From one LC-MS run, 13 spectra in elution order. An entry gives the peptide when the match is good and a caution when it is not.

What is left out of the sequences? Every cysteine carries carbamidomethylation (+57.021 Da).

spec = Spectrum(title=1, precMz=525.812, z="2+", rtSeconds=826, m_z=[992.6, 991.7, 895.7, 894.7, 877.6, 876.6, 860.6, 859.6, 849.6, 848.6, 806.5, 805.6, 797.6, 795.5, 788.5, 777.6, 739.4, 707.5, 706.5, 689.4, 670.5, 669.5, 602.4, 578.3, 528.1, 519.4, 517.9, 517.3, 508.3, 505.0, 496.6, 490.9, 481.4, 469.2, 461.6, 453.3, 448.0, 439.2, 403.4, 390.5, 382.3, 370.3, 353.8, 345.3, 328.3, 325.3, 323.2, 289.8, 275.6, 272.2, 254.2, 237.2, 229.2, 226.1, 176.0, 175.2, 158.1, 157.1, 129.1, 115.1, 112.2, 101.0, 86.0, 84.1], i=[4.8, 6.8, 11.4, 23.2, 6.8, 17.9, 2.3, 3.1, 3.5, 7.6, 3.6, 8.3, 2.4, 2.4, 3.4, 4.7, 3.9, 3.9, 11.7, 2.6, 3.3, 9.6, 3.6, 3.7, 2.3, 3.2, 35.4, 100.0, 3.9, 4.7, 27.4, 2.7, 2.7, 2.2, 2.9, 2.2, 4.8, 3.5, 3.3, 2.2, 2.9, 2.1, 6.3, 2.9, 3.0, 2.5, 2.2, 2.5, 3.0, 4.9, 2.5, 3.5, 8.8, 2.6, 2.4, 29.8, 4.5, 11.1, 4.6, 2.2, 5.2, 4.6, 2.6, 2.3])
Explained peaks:
129.1: a1
157.1: y1-H2O
175.2: y1
229.2: y2-NH3
237.2: b2-NH3
254.2: b2
328.3: y3-NH3
345.3: y3
382.3: b3
517.3: parent-H2O 2+
578.3: b5
669.5: y6
670.5: y6 13C
689.4: b6-NH3
706.5: b6
707.5: b6 13C
777.6: a7
788.5: b7-NH3
797.6: y7
805.6: b7
806.5: b7 13C
848.6: a8
859.6: b8-NH3
876.6: b8
894.7: y8
895.7: y8 13C
Sequence: RPQPVQVAR - 0.99
Matched intensity: 61%; Cleavages seen: 7 of 8; Protein match: Rhoptry kinase family protein ROP11 (Incomplete catalytic triad) (ROP11, S8G6C2); Measured neutral mass: 1049.609 Da; Residues whose order the peaks leave open: P4-V5

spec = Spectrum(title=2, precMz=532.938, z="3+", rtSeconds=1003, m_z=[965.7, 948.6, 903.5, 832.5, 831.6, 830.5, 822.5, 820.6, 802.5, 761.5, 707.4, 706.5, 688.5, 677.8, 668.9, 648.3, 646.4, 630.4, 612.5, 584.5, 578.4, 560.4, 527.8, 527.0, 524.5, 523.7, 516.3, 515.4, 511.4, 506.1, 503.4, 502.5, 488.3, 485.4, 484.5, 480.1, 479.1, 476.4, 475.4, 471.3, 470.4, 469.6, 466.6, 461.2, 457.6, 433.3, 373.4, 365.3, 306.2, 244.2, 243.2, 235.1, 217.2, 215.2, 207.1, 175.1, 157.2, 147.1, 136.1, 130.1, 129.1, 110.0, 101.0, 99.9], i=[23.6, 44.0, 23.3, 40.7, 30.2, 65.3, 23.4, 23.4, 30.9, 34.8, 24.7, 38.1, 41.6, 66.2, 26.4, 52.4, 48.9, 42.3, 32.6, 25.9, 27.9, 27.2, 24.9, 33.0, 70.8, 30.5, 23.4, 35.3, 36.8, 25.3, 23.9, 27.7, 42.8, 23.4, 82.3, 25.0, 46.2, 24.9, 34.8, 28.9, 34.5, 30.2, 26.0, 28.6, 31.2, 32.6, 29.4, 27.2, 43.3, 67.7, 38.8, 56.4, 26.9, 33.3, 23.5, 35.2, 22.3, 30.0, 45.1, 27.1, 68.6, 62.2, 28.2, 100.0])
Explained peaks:
110.0: Imm-H
129.1: a1 or y1-H2O
147.1: y1
244.2: y2
373.4: y3
484.5: y9 2+ or b9 2+
527.0: parent-H2O 3+
584.5: b11 2+
630.4: y6 or b6
677.8: b13 2+
830.5: b8
831.6: b8 13C
Sequence: READASLSHVTGEPK - 0.45
Measured neutral mass: 1595.792 Da

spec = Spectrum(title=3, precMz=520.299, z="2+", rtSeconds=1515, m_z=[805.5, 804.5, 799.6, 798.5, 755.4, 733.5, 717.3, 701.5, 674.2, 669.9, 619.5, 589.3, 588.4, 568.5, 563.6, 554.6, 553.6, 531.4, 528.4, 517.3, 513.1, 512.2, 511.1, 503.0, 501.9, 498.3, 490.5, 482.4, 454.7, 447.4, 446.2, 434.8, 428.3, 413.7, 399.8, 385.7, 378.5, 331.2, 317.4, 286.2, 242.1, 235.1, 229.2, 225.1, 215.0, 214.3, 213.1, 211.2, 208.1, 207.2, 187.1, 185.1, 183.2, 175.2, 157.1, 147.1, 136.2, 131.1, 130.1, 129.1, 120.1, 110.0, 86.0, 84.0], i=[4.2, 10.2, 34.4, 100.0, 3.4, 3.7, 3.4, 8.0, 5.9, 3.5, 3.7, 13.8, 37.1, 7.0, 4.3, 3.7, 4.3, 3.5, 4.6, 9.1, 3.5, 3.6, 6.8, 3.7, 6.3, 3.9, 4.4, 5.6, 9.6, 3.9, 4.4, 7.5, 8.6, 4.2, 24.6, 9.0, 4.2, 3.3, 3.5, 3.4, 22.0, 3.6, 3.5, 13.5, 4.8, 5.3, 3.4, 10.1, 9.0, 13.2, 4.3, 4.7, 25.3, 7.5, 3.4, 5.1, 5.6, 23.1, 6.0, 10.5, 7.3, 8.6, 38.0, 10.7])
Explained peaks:
157.1: y1-H2O
175.2: y1
214.3: a2
225.1: b2-NH3
229.2: y2-NH3
242.1: b2
317.4: y3
399.8: y8 2+
428.3: y4-H2O
446.2: y4
517.3: y5
588.4: y6
589.3: y6 13C
701.5: y7
798.5: y8
799.6: y8 13C
Sequence: LQPIAAEAAR - 0.99
Matched intensity: 47%; Cleavages seen: 7 of 9; Protein match: Bromo domain-containing protein (TGME49_264020, S8F219); Measured neutral mass: 1038.583 Da; Residues whose order the peaks leave open: L1-Q2

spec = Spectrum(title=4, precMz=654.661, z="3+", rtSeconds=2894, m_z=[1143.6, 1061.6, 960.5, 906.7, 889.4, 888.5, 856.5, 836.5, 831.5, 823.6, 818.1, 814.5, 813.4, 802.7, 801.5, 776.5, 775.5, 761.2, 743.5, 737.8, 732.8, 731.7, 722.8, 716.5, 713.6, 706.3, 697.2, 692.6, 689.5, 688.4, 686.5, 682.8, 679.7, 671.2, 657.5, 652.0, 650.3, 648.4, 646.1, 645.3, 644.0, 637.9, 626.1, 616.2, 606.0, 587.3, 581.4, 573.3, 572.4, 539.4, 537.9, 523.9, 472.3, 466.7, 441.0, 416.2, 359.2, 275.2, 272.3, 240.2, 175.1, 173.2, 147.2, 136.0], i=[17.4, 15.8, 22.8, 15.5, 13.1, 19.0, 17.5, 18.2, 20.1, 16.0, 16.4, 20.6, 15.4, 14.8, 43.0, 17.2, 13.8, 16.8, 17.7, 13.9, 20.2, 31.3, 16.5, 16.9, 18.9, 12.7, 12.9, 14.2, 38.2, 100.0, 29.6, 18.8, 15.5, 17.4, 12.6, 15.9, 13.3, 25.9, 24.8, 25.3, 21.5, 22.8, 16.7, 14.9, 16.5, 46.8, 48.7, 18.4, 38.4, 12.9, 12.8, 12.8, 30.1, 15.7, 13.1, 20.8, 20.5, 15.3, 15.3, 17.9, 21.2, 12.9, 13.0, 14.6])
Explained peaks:
175.1: y1
272.3: y2
275.2: b2
359.2: y3
416.2: b8 2+
472.3: y4
537.9: b10 2+
572.4: b5
573.3: b5 13C
581.4: b11 2+
587.3: y5
637.9: b12 2+
688.4: y6
689.5: y6 13C
716.5: b7
801.5: y7
813.4: b8-H2O
831.5: b8
888.5: y8
889.4: y8 13C
960.5: b9
Sequence: HHLALGSDENSITDLSPR - 0.99
Matched intensity: 45%; Cleavages seen: 13 of 17; Protein match: Uncharacterized protein (TGME49_230940, S8F2W9); Measured neutral mass: 1960.961 Da; Residues whose order the peaks leave open: L3-L5, G6-S7

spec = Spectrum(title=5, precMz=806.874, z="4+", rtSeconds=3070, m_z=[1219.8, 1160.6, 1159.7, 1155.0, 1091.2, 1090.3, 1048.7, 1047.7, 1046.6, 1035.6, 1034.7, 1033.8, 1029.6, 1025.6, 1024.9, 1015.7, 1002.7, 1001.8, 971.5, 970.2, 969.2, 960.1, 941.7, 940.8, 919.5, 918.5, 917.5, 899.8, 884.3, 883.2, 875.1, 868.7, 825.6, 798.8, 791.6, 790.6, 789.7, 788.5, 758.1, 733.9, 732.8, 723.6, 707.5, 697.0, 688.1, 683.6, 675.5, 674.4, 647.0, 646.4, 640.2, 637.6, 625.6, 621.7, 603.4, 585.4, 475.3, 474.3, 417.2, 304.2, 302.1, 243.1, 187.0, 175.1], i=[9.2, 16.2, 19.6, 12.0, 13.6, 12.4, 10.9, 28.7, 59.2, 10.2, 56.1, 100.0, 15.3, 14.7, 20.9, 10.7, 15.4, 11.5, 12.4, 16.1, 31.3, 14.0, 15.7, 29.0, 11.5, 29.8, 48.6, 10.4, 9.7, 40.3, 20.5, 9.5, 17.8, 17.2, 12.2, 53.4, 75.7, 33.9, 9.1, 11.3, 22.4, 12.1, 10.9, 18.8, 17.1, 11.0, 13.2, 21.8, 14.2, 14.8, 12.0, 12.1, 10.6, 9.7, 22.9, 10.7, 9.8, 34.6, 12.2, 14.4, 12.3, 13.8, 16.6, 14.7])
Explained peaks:
175.1: y1
304.2: y2 or b2
474.3: y4
475.3: y4 13C
585.4: y5-H2O
603.4: y5
646.4: b11 2+ or b18 3+
674.4: y6
697.0: b12 2+
707.5: b5
788.5: y7 or y14 2+
789.7: b14 2+
825.6: b15 2+
883.2: b16 2+
917.5: y8
918.5: y8 13C
940.8: b17 2+
960.1: b18-H2O 2+
969.2: b18 2+
1033.8: b19 2+
1046.6: y9 or y20 2+
1090.3: b20 2+
1159.7: y10
1160.6: y10 13C
Sequence: RFQM(+15.99)KPEVTGTTADADDGELEENAEGLER - 0.99
Matched intensity: 53%; Cleavages seen: 14 of 28; Protein match: Uncharacterized protein (TGME49_293360, A0A125YR47); Measured neutral mass: 3223.467 Da; Residues whose order the peaks leave open: R1-K5, P6-T12, A13-D14, E22-N23, G26-E28

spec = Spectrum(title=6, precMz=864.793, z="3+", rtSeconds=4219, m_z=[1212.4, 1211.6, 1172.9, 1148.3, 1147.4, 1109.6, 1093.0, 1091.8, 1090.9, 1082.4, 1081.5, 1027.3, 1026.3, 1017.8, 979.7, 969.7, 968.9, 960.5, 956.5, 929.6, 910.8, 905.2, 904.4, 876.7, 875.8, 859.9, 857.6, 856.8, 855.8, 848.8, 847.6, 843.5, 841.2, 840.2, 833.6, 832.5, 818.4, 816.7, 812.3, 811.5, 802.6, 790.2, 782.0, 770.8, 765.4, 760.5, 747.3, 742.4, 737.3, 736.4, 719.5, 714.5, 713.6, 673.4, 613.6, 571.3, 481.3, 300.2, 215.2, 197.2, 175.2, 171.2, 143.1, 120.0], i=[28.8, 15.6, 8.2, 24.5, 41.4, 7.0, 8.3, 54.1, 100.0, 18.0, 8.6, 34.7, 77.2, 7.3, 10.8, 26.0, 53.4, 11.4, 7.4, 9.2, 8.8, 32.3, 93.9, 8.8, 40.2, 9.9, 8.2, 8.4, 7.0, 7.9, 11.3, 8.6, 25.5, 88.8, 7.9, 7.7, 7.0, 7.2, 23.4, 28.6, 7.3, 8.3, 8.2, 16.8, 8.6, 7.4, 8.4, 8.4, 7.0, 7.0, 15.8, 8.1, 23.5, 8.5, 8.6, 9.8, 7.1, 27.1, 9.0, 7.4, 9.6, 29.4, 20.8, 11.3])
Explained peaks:
143.1: a2
171.2: b2
175.2: y1
300.2: b3
713.6: y14 2+
742.4: b16 2+
765.4: y23 3+
811.5: y16 2+
840.2: y17 2+
843.5: b8
847.6: y7-NH3
855.8: b19-H2O 2+
875.8: y18 2+
904.4: y19 2+ or b20-H2O 2+
968.9: y20 2+
1026.3: y21 2+
1090.9: y22 2+
1109.6: y10
1147.4: y23 2+
1211.6: y24 2+
Sequence: AVEIEDEGAGPVGASTSASPLILRPR - 0.90
Matched intensity: 55%; Cleavages seen: 11 of 25; Protein match: Uncharacterized protein (TGME49_201140, S8F9Q8); Measured neutral mass: 2591.357 Da; Residues whose order the peaks leave open: A1-V2, E7-G8, P11-V12, G13-T16, S17-P25

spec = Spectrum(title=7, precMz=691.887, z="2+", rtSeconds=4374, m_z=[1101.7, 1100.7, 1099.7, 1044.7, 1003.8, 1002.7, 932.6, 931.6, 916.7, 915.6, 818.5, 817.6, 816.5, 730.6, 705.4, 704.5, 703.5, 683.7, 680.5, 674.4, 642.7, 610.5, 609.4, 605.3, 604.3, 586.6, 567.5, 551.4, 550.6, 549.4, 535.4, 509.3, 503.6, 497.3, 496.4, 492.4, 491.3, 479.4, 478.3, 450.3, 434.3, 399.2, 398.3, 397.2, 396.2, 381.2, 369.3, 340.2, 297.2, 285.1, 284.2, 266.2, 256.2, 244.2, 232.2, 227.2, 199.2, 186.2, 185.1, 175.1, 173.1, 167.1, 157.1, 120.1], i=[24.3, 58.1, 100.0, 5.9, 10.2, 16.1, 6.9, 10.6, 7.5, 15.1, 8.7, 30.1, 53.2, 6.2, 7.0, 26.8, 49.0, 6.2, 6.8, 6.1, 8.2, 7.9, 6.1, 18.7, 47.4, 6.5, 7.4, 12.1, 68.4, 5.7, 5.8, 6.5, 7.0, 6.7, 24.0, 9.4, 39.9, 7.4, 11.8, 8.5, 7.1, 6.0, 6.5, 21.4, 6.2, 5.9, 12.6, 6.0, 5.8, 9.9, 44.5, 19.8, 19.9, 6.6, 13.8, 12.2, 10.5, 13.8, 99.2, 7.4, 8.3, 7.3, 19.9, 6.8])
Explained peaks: no ion series assigned
Sequence: no reliable match
Measured neutral mass: 1381.759 Da

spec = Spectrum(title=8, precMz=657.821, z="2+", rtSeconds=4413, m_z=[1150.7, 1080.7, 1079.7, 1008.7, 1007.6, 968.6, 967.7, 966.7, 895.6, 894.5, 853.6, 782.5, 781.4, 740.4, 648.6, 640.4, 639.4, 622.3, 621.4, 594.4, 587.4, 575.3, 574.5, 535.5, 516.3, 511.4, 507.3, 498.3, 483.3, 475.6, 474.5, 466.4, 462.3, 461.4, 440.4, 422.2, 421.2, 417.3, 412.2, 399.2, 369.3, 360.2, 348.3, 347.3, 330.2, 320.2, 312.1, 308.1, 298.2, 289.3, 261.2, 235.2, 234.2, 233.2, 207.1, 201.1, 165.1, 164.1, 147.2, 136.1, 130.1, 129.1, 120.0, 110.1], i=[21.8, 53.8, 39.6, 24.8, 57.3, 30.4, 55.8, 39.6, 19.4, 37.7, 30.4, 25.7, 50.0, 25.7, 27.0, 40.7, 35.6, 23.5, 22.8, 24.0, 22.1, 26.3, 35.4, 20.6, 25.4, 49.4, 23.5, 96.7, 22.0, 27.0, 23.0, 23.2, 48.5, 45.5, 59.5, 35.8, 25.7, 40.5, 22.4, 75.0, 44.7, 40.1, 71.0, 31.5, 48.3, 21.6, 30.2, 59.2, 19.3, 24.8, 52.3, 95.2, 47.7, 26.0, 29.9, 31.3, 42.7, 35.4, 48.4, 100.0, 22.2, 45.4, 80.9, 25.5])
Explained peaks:
129.1: y1-H2O
147.2: y1
261.2: y2
308.1: b2
360.2: y3
421.2: b3
507.3: y4
516.3: b4-H2O
621.4: y5
781.4: y6
782.5: y6 13C
894.5: y7
895.6: y7 13C
1007.6: y8
1008.7: y8 13C
Sequence: FCLICNFVNK - 0.99
Matched intensity: 22%; Cleavages seen: 8 of 9; Protein match: Replication factor C, subunit 5, putative (TGME49_213000, S8FBY4); Measured neutral mass: 1313.627 Da; Residues whose order the peaks leave open: F1-C2

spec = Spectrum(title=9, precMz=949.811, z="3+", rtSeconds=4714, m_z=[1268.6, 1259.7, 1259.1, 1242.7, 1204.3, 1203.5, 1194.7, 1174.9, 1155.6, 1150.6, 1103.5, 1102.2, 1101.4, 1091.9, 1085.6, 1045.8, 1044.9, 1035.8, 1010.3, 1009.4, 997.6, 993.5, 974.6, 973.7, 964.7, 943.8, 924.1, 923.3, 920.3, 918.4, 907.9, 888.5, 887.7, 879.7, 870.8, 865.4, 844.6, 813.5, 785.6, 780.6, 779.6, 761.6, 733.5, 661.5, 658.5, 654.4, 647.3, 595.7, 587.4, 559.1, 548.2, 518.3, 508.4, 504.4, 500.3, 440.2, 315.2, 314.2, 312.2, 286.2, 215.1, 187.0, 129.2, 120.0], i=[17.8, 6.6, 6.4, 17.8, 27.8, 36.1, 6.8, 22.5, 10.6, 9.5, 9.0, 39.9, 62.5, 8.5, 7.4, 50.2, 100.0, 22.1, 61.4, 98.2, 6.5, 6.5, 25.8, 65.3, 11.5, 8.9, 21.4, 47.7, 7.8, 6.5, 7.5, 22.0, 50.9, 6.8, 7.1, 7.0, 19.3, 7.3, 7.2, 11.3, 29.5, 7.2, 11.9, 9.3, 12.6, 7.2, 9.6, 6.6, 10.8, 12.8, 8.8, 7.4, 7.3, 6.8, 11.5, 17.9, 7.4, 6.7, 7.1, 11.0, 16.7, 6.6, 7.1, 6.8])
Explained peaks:
120.0: Imm-F
187.0: a2
215.1: b2
286.2: a3
314.2: b3
500.3: b5
647.3: b6
654.4: y6-NH3
779.6: y16 2+
813.5: b8-H2O
887.7: y18 2+
923.3: y19 2+
943.8: parent-H2O 3+
964.7: y20-H2O 2+
973.7: y20 2+
1009.4: y21 2+
1044.9: y22 2+
1101.4: y23 2+
1174.9: y24 2+
1203.5: y25 2+
Sequence: DVVEGFLAATASEPATSSATAAEGSVRPR - 0.90
Matched intensity: 50%; Cleavages seen: 11 of 28; Measured neutral mass: 2846.411 Da; Residues whose order the peaks leave open: D1-V2, S12-E13, P14-R29

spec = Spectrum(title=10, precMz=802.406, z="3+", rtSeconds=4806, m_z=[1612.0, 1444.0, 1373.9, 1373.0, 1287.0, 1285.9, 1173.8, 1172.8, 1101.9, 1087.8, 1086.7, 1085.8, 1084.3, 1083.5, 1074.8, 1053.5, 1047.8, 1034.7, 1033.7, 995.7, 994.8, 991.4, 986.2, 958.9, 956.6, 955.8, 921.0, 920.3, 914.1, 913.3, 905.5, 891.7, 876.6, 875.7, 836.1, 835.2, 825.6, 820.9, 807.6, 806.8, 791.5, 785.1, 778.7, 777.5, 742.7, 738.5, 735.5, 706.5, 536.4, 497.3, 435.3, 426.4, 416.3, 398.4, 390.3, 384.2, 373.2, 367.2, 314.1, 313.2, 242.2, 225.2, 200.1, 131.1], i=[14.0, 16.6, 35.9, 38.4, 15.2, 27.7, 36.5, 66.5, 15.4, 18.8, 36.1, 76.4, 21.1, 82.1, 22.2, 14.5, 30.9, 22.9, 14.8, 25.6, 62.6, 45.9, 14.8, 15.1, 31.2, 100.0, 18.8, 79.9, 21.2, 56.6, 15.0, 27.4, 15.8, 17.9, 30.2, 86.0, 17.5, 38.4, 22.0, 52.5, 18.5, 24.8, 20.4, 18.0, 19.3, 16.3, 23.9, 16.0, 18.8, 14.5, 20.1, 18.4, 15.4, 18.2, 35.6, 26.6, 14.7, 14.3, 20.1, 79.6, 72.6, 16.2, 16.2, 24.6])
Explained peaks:
435.3: y3
706.5: y6
735.5: y13 2+
777.5: y7
785.1: y14 2+
875.7: y16-H2O 2+
905.5: y8
913.3: y17 2+
986.2: b20 2+
994.8: y18 2+
1033.7: y9
1034.7: b21 2+
Sequence: GFGGVYGQAVADLHQQAASLPYR - 0.90
Matched intensity: 16%; Cleavages seen: 10 of 22; Protein match: RNA recognition motif-containing protein (TGME49_265250, S8EZA8); Measured neutral mass: 2404.196 Da; Residues whose order the peaks leave open: G1-V5, G7-A9, A11-H14, A18-L20, Y22-R23

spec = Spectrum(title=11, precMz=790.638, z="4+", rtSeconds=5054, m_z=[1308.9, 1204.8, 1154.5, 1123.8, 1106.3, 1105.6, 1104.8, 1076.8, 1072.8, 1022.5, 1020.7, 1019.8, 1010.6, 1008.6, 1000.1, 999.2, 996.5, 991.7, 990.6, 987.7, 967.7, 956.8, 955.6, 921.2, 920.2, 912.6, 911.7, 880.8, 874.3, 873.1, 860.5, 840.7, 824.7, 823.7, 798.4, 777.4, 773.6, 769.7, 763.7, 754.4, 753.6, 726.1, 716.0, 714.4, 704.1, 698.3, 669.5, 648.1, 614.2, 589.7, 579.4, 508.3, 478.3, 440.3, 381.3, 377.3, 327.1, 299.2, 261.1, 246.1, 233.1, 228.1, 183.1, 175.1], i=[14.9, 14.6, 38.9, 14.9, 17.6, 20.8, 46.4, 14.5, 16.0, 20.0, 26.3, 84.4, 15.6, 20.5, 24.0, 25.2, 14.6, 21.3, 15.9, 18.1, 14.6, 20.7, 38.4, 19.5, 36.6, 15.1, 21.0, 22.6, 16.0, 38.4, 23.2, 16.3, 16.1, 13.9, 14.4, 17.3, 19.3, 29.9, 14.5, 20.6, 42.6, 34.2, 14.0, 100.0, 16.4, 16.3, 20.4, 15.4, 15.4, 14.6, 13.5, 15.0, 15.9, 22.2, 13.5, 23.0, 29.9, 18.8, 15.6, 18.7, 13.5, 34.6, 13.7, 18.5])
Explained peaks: no ion series assigned
Sequence: unidentified
Measured neutral mass: 3158.523 Da

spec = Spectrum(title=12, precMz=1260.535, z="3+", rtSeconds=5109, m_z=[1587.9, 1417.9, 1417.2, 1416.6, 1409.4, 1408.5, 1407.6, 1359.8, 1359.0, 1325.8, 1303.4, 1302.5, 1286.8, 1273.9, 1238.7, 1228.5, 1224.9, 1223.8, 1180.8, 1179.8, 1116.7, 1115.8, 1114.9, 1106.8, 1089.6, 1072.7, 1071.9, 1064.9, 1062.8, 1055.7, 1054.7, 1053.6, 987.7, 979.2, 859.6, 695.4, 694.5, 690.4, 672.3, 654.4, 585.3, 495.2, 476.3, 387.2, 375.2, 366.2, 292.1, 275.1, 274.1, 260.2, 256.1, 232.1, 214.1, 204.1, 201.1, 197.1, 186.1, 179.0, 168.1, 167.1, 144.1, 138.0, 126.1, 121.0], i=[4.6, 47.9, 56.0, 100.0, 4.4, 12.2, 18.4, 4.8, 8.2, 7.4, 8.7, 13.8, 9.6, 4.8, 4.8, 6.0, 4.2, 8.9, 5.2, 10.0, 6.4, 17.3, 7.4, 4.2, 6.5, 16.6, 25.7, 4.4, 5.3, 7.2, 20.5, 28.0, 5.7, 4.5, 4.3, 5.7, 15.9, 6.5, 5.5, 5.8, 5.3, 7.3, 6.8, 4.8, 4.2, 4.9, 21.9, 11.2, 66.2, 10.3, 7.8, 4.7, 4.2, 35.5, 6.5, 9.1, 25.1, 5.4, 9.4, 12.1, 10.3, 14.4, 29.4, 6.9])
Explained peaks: no ion series assigned
Sequence: no peptide assigned
Measured neutral mass: 3778.583 Da

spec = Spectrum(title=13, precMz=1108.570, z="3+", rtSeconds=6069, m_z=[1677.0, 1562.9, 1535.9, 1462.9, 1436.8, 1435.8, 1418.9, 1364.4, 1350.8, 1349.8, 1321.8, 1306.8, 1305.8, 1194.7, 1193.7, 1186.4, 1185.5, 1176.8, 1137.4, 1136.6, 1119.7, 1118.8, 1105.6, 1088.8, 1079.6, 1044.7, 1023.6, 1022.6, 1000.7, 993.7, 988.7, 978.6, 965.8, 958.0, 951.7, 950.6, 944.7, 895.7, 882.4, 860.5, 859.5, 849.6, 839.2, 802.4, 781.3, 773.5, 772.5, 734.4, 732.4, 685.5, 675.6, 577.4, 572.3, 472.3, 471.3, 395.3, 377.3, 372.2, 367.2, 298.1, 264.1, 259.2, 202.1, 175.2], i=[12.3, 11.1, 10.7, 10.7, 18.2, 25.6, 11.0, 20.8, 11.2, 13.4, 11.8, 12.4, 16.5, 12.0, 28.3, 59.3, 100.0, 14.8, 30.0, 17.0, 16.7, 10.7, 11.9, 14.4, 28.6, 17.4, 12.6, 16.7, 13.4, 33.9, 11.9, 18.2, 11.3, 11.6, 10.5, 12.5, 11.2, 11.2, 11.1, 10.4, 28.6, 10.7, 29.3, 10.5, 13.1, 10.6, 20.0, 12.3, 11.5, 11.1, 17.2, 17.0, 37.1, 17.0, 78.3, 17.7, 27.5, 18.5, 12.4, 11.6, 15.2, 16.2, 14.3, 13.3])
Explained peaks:
175.2: y1
202.1: b2
259.2: b3
372.2: b4
471.3: y4
472.3: y4 13C
572.3: y5
675.6: b13 2+
685.5: y6
772.5: y7
773.5: y7 13C
839.2: b16 2+
859.5: y8
860.5: y8 13C
882.4: y16 2+
895.7: b17 2+
978.6: a10
1022.6: y9
1023.6: y9 13C
1079.6: y10
1105.6: b11
1193.7: y11
1194.7: y11 13C
1321.8: y12
1349.8: b13
1350.8: b13 13C
1435.8: y13
1436.8: y13 13C
1462.9: b14
1677.0: b16
Sequence: NSGIPLHSLSVDELVDIVNQNGYSSLTPAQR - 0.99
Matched intensity: 47%; Cleavages seen: 20 of 30; Protein match: Uncharacterized protein (TGME49_314265, S8G2Q6); Measured neutral mass: 3322.688 Da; Residues whose order the peaks leave open: N1-S2, P5-V11, D12-E13, P28-Q30

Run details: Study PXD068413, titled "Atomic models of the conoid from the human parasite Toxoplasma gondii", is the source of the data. The sample analysed here came from Toxoplasma gondii. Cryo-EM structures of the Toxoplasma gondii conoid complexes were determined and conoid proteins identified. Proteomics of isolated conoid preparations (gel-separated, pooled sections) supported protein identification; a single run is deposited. The enzyme used for digestion was trypsin. The instrument was Orbitrap Eclipse. Fragment masses are of low resolution, good to about 0.5 m/z.